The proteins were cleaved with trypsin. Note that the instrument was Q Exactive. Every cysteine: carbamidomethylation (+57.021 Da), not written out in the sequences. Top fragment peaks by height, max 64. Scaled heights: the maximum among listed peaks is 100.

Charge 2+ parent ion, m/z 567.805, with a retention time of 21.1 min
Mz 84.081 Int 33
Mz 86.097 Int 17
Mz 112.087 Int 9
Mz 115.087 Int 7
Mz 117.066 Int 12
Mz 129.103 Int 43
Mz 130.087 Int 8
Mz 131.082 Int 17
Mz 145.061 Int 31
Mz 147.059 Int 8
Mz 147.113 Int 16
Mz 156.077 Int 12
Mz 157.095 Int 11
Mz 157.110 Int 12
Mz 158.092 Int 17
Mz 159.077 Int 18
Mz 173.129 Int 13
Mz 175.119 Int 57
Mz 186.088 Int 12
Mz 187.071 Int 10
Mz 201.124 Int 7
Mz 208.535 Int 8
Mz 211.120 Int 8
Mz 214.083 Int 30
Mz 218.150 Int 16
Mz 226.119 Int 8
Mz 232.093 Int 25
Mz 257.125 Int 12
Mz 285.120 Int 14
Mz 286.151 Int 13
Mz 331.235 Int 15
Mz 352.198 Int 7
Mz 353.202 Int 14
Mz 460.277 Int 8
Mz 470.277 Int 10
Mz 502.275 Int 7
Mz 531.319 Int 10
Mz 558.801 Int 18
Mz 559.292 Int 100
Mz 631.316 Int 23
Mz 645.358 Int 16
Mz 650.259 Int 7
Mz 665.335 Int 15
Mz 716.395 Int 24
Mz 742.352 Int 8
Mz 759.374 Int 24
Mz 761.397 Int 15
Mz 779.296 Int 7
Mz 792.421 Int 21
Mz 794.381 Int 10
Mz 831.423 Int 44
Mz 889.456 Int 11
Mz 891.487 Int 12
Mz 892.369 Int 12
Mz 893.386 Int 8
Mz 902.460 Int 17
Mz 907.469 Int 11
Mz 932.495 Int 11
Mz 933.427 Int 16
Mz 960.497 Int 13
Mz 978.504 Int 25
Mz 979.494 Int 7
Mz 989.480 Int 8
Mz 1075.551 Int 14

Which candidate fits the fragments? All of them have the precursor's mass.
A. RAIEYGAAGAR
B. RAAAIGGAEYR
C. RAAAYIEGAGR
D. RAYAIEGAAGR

Option A: RAIEYGAAGAR. The number of matched b and y ions is 10 for A, 4 for B, 4 for C and 5 for D.

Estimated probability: 0.99
Ions assigned: 86.097: Imm-L/I, 112.087: Imm-R-NH3, 157.110: y1-H2O, 158.092: y1-NH3, 175.119: y1, 211.120: b2-NH3, 257.125: int. GAAG, 286.151: y3-NH3, 470.277: b4, 502.275: y6, 558.801: prec-H2O++, 559.292: prec-NH3++, 665.335: y7, 761.397: b7, 794.381: y8, 889.456: b9, 907.469: y9, 932.495: a10, 960.497: b10, 978.504: y10
Likely interfering peptide: SGSADANAELAK/2 at m/z 567.27, with 145.061: b2, 147.113: y1, 218.150: y2, 232.093: b3, 331.235: y3, 460.277: y4, 531.319: y5, 645.358: y6, 716.395: y7, 831.423: y8, 902.460: y9